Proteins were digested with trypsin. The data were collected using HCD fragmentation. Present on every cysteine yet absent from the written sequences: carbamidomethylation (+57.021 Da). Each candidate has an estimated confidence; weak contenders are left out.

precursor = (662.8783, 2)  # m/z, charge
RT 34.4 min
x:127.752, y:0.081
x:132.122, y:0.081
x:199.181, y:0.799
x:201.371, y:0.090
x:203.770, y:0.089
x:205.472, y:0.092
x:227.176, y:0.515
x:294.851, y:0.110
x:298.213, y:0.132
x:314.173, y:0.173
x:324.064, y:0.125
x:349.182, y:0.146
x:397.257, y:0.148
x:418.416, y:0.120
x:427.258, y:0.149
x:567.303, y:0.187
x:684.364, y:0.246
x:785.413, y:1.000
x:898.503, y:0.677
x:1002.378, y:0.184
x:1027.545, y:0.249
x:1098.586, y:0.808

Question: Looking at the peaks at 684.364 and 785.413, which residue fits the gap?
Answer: The separation is 101.049, consistent with threonine (T) at residue mass 101.048.

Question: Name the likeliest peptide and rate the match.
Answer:
* ILAQ[Deamidated]ITGTEHLK: confident, 99%

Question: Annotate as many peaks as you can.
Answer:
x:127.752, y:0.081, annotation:?
x:132.122, y:0.081, annotation:?
x:199.181, y:0.799, annotation:a2
x:201.371, y:0.090, annotation:?
x:203.770, y:0.089, annotation:?
x:205.472, y:0.092, annotation:?
x:227.176, y:0.515, annotation:b2
x:294.851, y:0.110, annotation:?
x:298.213, y:0.132, annotation:b3
x:314.173, y:0.173, annotation:LAQ[Deamidated] internal
x:324.064, y:0.125, annotation:?
x:349.182, y:0.146, annotation:?
x:397.257, y:0.148, annotation:y3
x:418.416, y:0.120, annotation:?
x:427.258, y:0.149, annotation:b4
x:567.303, y:0.187, annotation:?
x:684.364, y:0.246, annotation:y6
x:785.413, y:1.000, annotation:y7
x:898.503, y:0.677, annotation:y8
x:1002.378, y:0.184, annotation:?
x:1027.545, y:0.249, annotation:y9
x:1098.586, y:0.808, annotation:y10

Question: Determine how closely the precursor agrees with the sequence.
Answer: The calculated value is m/z 662.8772, and the resulting error is +1.7 ppm.

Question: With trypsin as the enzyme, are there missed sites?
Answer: The peptide contains none.